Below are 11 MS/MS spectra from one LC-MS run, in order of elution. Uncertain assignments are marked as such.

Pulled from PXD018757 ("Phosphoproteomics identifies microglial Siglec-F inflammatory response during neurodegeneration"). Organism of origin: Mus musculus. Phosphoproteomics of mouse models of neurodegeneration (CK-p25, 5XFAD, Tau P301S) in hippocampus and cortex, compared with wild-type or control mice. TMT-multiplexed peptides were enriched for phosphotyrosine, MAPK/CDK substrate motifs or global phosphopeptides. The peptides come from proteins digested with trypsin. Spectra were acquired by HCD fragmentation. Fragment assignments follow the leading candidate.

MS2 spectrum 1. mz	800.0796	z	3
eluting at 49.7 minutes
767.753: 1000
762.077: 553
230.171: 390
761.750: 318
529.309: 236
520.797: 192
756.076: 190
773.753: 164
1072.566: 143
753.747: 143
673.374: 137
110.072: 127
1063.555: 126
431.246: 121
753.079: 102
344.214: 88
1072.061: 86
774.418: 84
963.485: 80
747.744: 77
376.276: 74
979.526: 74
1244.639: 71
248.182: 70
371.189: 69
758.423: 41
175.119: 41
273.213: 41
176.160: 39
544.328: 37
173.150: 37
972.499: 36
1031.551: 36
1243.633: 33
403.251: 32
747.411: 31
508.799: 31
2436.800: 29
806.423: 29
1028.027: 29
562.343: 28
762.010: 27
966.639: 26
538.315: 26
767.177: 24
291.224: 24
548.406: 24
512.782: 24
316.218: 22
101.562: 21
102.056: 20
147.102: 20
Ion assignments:
| m/z | ion |
|---|---|
| 376.276 | y1 +K[TMT6plex] |
| 562.343 | y3 +GE |
| 344.214 | b1 +[TMT6plex]-N |
| 431.246 | b2 +S |
| 544.328 | b3 +L |
| 673.374 | b4 +E |
| 774.418 | b5 +T |
| 1031.551 | b8 +VGT |
| 1243.633 | b10 +PD |
| 758.423 | y5-NH3 |
| 529.309 | y8-H3PO4++ |
| 316.218 | a1 |
| 403.251 | a2 |
| 102.056 | immonium E |
| 230.171 | whole tag |
Assignment: [TMT6plex]-NSLETVGTPDS[Phospho]GRGRGEK[TMT6plex]
Confidence: 98%
Backbone bonds with an ion: 9 of 17 | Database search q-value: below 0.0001 | Species: Mus musculus

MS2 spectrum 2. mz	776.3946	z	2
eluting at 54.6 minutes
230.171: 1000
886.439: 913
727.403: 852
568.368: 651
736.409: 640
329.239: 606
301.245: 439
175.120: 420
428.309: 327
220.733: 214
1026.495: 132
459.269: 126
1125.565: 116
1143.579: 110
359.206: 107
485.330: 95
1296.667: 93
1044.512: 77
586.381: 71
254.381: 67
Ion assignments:
| m/z | ion |
|---|---|
| 175.120 | y1 +R |
| 459.269 | y4 +VGQ |
| 886.439 | y9 |
| 329.239 | b1 +[TMT6plex]-V |
| 428.309 | b2 +V |
| 485.330 | b3 +G |
| 1026.495 | y11-H3PO4 |
| 1125.565 | y12-H3PO4 |
| 568.368 | b4-H3PO4 |
| 301.245 | a1 |
| 727.403 | prec-H3PO4++ |
| 230.171 | whole tag |
Assignment: [TMT6plex]-VVGT[Phospho]PGGSEVGQR
Confidence: 98%
Backbone bonds with an ion: 6 of 12 | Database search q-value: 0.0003 | Species: Mus musculus

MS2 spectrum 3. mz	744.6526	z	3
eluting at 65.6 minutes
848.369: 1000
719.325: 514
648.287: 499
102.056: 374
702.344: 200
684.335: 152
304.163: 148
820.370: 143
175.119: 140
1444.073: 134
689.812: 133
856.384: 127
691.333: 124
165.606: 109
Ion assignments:
| m/z | ion |
|---|---|
| 175.119 | y1 +R |
| 304.163 | y2 +E |
| 648.287 | b3 +[TMT6plex]-EC[Carbamidomethyl]E |
| 719.325 | b4 +A |
| 848.369 | b5 +E |
| 702.344 | y6-H3PO4 |
| 691.333 | a4 |
| 820.370 | a5 |
| 102.056 | immonium E |
Assignment: [TMT6plex]-EC[Carbamidomethyl]EAEVGQQGDS[Phospho]SLEER
Confidence: 50%
Runners-up: [TMT6plex]-EC[Carbamidomethyl]EAEVGQQGDSS[Phospho]LEER 40%
Same sequence; the site is what is uncertain.
Species: Mus musculus

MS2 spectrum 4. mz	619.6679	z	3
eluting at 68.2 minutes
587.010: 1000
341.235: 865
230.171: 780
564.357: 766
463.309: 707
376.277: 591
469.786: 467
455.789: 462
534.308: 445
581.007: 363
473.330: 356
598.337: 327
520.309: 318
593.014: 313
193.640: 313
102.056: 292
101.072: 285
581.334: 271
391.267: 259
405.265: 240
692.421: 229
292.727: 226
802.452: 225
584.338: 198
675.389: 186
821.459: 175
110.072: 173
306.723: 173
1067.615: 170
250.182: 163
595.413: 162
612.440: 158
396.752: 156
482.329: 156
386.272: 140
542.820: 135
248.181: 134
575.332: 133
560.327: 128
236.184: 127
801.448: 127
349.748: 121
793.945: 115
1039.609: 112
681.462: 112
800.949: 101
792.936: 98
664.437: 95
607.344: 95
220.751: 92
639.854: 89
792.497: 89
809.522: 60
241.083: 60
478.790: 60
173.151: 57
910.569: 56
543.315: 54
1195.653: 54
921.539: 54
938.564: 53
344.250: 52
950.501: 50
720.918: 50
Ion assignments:
| m/z | ion |
|---|---|
| 376.277 | y1 +K[TMT6plex] |
| 463.309 | y2 +S |
| 564.357 | y3 +T |
| 692.421 | y4 +Q |
| 821.459 | y5 +E |
| 950.501 | y6 +E |
| 386.272 | b1 +[TMT6plex]-R |
| 193.640 | b1++ |
| 250.182 | b2++ +L |
| 612.440 | b3 +L |
| 306.723 | b3++ |
| 675.389 | y4-NH3 |
| 482.329 | b2-NH3 |
| 595.413 | b3-NH3 |
| 681.462 | b4-H3PO4 |
| 341.235 | b4-H3PO4++ |
| 809.522 | b5-H3PO4 |
| 405.265 | b5-H3PO4++ |
| 938.564 | b6-H3PO4 |
| 469.786 | b6-H3PO4++ |
| 1067.615 | b7-H3PO4 |
| 534.308 | b7-H3PO4++ |
| 598.337 | b8-H3PO4++ |
| 587.010 | prec-H3PO4+++ |
| 101.072 | immonium Q |
| 102.056 | immonium E |
| 230.171 | whole tag |
Assignment: [TMT6plex]-RLLS[Phospho]QEEQTSK[TMT6plex]
Confidence: 99%
Backbone bonds with an ion: 9 of 10 | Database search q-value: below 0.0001 | Species: Mus musculus

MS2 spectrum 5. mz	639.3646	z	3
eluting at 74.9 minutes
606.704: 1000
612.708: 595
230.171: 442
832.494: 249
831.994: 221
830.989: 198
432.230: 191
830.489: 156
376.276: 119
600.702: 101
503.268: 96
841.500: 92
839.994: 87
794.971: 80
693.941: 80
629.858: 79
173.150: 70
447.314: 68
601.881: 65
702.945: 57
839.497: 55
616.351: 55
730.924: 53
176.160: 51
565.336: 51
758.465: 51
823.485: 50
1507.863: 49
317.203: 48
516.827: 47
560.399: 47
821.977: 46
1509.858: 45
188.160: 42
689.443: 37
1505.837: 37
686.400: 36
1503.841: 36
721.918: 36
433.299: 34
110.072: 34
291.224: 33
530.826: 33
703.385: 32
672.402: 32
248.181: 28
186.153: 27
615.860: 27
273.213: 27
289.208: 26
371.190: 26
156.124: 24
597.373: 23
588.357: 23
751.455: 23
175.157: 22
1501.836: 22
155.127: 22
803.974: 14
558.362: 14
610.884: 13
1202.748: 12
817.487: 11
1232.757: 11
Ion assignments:
| m/z | ion |
|---|---|
| 376.276 | y1 +K[TMT6plex] |
| 447.314 | y2 +A |
| 560.399 | y3 +L |
| 689.443 | y4 +E |
| 317.203 | b1 +[TMT6plex]-S |
| 432.230 | b2 +D |
| 503.268 | b3 +A |
| 616.351 | b4 +I |
| 703.385 | b5 +S |
| 530.826 | b6++ +K[TMT6plex] |
| 758.465 | y5-H3PO4 |
| 558.362 | y6-H3PO4++ |
| 1202.748 | y7-H3PO4 |
| 601.881 | y7-H3PO4++ |
| 693.941 | y9-H3PO4++ |
| 751.455 | y10-H3PO4++ |
| 565.336 | b7-H3PO4++ |
| 629.858 | b8-H3PO4++ |
| 686.400 | b9-H3PO4++ |
| 721.918 | b10-H3PO4++ |
| 289.208 | a1 |
| 588.357 | a4 |
| 606.704 | prec-H3PO4+++ |
| 230.171 | whole tag |
Assignment: [TMT6plex]-SDAISK[TMT6plex]S[Phospho]ELAK[TMT6plex]
Confidence: 99%
Backbone bonds with an ion: 10 of 10 | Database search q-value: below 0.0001 | Species: Mus musculus

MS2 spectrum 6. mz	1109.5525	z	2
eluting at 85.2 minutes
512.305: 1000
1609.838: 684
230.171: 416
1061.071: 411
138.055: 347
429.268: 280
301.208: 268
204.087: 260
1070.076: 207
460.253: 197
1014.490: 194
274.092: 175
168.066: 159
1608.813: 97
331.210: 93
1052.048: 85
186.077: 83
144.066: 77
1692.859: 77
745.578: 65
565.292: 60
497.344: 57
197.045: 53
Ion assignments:
| m/z | ion |
|---|---|
| 331.210 | y3 +VGR |
| 460.253 | y4 +E |
| 1014.490 | y10 |
| 301.208 | b1 +[TMT6plex]-A |
| 429.268 | b2 +Q |
| 512.305 | b3-H3PO4 |
| 230.171 | whole tag |
Assignment: [TMT6plex]-AQT[Phospho]PPISSLPASPSDEVGR
Confidence: 90%
Backbone bonds with an ion: 5 of 18 | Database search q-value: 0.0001 | Species: Mus musculus

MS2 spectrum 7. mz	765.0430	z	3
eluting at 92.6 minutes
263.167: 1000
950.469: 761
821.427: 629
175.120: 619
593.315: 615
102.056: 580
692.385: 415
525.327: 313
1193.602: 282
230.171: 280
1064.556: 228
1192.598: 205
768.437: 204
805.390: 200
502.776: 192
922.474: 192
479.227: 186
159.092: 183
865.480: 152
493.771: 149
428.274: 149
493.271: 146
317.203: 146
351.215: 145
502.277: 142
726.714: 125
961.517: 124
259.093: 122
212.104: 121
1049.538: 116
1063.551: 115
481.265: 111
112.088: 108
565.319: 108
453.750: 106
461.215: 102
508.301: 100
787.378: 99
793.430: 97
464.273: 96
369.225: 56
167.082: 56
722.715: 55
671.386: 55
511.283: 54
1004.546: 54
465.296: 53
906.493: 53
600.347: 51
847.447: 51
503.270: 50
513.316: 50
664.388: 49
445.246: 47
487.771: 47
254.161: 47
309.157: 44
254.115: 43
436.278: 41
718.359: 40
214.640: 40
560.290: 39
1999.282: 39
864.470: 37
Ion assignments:
| m/z | ion |
|---|---|
| 175.120 | y1 +R |
| 428.274 | y3 +PR |
| 214.640 | y3++ |
| 525.327 | y4 +P |
| 263.167 | y4++ |
| 317.203 | b1 +[TMT6plex]-S |
| 464.273 | b2 +F |
| 593.315 | b3 +E |
| 692.385 | b4 +V |
| 821.427 | b5 +E |
| 950.469 | b6 +E |
| 1063.551 | b7 +I |
| 1192.598 | b8 +E |
| 508.301 | y4-NH3 |
| 906.493 | y8-H3PO4 |
| 453.750 | y8-H3PO4++ |
| 502.277 | y9-H3PO4++ |
| 436.278 | a2 |
| 565.319 | a3 |
| 664.388 | a4 |
| 793.430 | a5 |
| 922.474 | a6 |
| 212.104 | int. PN |
| 254.161 | int. PR |
| 259.093 | int. EE |
| 309.157 | int. PPN |
| 351.215 | int. PPR |
| 102.056 | immonium E |
| 112.088 | immonium R-NH3 |
| 230.171 | whole tag |
| 1193.602 | b8 iso1 |
Assignment: [TMT6plex]-SFEVEEIEPPNST[Phospho]PPRR
Confidence: 90%
Runners-up: [TMT6plex]-SFEVEEIEPPNS[Phospho]TPPRR 10%
Same sequence; the site is what is uncertain.
Backbone bonds with an ion: 11 of 16 | Species: Mus musculus

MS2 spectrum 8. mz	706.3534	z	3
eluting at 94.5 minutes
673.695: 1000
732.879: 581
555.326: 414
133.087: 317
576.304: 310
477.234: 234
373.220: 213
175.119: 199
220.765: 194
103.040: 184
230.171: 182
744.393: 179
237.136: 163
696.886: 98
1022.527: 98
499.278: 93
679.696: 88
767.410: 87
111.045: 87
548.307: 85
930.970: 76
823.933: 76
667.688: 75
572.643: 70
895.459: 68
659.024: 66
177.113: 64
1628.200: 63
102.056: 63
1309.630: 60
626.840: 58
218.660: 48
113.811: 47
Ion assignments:
| m/z | ion |
|---|---|
| 175.119 | y1 +R |
| 373.220 | y3 +PT |
| 477.234 | b2 +[TMT6plex]-SC[Carbamidomethyl] |
| 576.304 | b3 +V |
| 744.393 | b5 +PA |
| 499.278 | b7++ +PR |
| 626.840 | b10++ +PSA |
| 732.879 | b12++ +PD |
| 555.326 | y5-H3PO4 |
| 767.410 | y7-H3PO4 |
| 1022.527 | y10-H3PO4 |
| 823.933 | b14-H3PO4++ |
| 548.307 | a3 |
| 673.695 | prec-H3PO4+++ |
| 230.171 | whole tag |
Assignment: [TMT6plex]-SC[Carbamidomethyl]VPAPRPSAPDLS[Phospho]PTR
Confidence: 99%
Backbone bonds with an ion: 8 of 16 | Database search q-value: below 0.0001

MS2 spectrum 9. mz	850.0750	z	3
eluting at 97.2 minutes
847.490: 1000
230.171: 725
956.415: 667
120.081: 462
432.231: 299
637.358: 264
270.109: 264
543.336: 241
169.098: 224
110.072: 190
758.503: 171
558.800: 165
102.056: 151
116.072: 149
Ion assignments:
| m/z | ion |
|---|---|
| 637.358 | y3 +TC[Carbamidomethyl]K[TMT6plex] |
| 847.490 | y5 +PL |
| 558.800 | y8++ +PGD |
| 432.231 | b2 +[TMT6plex]-SD |
| 956.415 | b8-H3PO4 |
| 169.098 | int. PA |
| 270.109 | int. PGD |
| 102.056 | immonium E |
| 230.171 | whole tag |
Assignment: [TMT6plex]-SDPEGGDS[Phospho]PLPAPGDPLTC[Carbamidomethyl]K[TMT6plex]
Confidence: 90%
Backbone bonds with an ion: 4 of 19 | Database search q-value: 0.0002 | Species: Mus musculus

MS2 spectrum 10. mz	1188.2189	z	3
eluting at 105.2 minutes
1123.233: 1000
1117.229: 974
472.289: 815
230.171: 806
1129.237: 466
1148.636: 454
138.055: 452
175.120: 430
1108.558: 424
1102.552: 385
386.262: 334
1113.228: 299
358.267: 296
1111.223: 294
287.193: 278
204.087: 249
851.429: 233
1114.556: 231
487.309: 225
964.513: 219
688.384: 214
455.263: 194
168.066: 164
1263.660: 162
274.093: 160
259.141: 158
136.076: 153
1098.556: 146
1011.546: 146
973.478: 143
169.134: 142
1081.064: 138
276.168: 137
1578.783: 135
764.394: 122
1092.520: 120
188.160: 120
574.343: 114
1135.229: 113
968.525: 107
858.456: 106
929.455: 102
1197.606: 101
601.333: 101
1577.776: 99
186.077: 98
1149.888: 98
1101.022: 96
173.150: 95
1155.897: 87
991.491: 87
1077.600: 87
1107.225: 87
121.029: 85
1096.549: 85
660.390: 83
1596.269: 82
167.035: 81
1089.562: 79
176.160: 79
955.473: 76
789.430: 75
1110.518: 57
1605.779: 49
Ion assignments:
| m/z | ion |
|---|---|
| 175.120 | y1 +R |
| 276.168 | y2 +T |
| 472.289 | y4 +PV |
| 601.333 | y5 +E |
| 764.394 | y6 +Y |
| 851.429 | y7 +S |
| 964.513 | y8 +L |
| 1077.600 | y9 +I |
| 1148.636 | y10 +A |
| 1263.660 | y11 +D |
| 1577.776 | y14 +GQE |
| 1011.546 | y16++ +SK[TMT6plex] |
| 287.193 | b1 +[TMT6plex]-G |
| 386.262 | b2 +V |
| 487.309 | b3 +T |
| 574.343 | b4 +S |
| 688.384 | b5 +N |
| 789.430 | b6 +T |
| 259.141 | y2-NH3 |
| 455.263 | y4-NH3 |
| 1089.562 | y18-H3PO4++ |
| 1197.606 | y20-H3PO4++ |
| 858.456 | b7-H3PO4 |
| 973.478 | b8-H3PO4 |
| 358.267 | a2 |
| 660.390 | a5 |
| 136.076 | immonium Y |
| 230.171 | whole tag |
| 1578.783 | y14 iso1 |
Assignment: [TMT6plex]-GVTSNTS[Phospho]DSESS[Phospho]SK[TMT6plex]GQEDAILSYEPVTR
Confidence: 20%
Runners-up: [TMT6plex]-GVTSNTSDS[Phospho]ESS[Phospho]SK[TMT6plex]GQEDAILSYEPVTR 20%; [TMT6plex]-GVTSNTS[Phospho]DSES[Phospho]SSK[TMT6plex]GQEDAILSYEPVTR 15%; [TMT6plex]-GVTSNTS[Phospho]DS[Phospho]ESSSK[TMT6plex]GQEDAILSYEPVTR 15%
Same sequence; the site is what is uncertain.

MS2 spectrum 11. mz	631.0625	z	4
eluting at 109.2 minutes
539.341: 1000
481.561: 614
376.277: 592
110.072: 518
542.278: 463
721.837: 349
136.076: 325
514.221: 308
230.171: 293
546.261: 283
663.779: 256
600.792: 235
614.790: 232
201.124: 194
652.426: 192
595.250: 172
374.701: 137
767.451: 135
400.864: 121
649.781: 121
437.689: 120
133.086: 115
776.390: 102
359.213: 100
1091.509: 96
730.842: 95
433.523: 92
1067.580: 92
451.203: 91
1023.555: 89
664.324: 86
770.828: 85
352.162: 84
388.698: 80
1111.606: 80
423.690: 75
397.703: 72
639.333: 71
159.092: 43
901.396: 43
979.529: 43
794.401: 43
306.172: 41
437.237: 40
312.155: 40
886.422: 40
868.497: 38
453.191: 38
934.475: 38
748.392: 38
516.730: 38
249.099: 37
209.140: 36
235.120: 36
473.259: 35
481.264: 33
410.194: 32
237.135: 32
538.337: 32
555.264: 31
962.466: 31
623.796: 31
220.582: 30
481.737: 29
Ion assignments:
| m/z | ion |
|---|---|
| 376.277 | y1 +K[TMT6plex] |
| 539.341 | y2 +Y |
| 652.426 | y3 +I |
| 767.451 | y4 +D |
| 868.497 | y5 +T |
| 359.213 | b1 +[TMT6plex]-E |
| 473.259 | b2 +N |
| 437.689 | b5++ +S[Phospho]PH |
| 595.250 | b7++ +WE |
| 663.779 | b8++ +H |
| 770.828 | b10++ +VD |
| 514.221 | b10+++ |
| 542.278 | b3-H3PO4 |
| 639.333 | b4-H3PO4 |
| 776.390 | b5-H3PO4 |
| 388.698 | b5-H3PO4++ |
| 962.466 | b6-H3PO4 |
| 481.737 | b6-H3PO4++ |
| 1091.509 | b7-H3PO4 |
| 546.261 | b7-H3PO4++ |
| 614.790 | b8-H3PO4++ |
| 664.324 | b9-H3PO4++ |
| 721.837 | b10-H3PO4++ |
| 886.422 | b13-H3PO4++ |
| 209.140 | int. HV-CO |
| 235.120 | int. PH |
| 237.135 | int. HV |
| 352.162 | int. HVD |
| 453.191 | int. HWE |
| 110.072 | immonium H |
| 136.076 | immonium Y |
| 159.092 | immonium W |
| 230.171 | whole tag |
Assignment: [TMT6plex]-ENS[Phospho]PHWEHVDLTDIYK[TMT6plex]
Confidence: 99%
Backbone bonds with an ion: 11 of 15 | Species: Mus musculus